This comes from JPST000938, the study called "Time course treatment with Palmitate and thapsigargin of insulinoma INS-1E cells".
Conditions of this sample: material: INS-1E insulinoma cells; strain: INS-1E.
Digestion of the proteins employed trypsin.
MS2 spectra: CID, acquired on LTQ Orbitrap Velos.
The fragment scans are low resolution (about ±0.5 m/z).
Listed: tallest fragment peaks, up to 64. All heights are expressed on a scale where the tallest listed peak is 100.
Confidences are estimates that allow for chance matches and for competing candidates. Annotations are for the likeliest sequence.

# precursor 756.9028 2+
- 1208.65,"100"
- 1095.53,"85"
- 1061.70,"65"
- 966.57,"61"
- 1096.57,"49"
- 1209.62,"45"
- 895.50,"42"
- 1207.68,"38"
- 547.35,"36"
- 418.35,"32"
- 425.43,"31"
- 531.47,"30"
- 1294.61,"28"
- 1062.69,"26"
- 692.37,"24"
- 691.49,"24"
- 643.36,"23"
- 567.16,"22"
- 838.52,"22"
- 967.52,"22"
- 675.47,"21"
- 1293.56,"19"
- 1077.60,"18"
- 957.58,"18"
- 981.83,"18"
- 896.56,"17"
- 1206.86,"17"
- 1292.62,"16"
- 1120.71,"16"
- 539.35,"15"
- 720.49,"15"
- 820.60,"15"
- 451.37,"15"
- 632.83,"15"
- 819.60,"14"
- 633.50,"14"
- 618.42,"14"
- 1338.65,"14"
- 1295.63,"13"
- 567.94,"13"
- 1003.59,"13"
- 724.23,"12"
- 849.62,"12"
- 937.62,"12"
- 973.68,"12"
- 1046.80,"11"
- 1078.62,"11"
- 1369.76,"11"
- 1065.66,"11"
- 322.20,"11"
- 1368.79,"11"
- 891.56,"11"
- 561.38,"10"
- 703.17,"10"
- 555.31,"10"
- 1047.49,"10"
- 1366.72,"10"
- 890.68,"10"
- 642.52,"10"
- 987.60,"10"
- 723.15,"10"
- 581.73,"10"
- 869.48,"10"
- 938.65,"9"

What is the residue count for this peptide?
Its length is 11 residues.

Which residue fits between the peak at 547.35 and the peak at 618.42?
Subtraction gives 71.07, which matches the residue mass of alanine (A) (71.04).

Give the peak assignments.
418.35 -> b(1), 547.35 -> b(2), 618.42 -> b(3), 675.47 -> b(4) or y(6), 838.52 -> y(7) or b(5), 895.50 -> y(8), 896.56 -> y(8) isotope, 937.62 -> b(6), 966.57 -> y(9), 967.52 -> y(9) isotope, 1065.66 -> b(7), 1077.60 -> y(10)-H2O, 1078.62 -> y(10)-H2O isotope, 1095.53 -> y(10), 1096.57 -> y(10) isotope, 1338.65 -> b(10)

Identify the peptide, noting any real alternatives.
1. [iTRAQ8plex]-IEAGYVQTGDR: almost certain

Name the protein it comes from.
HBS1-like protein (Hbs1l, Q6AXM7, Rattus norvegicus), residues 504 to 514.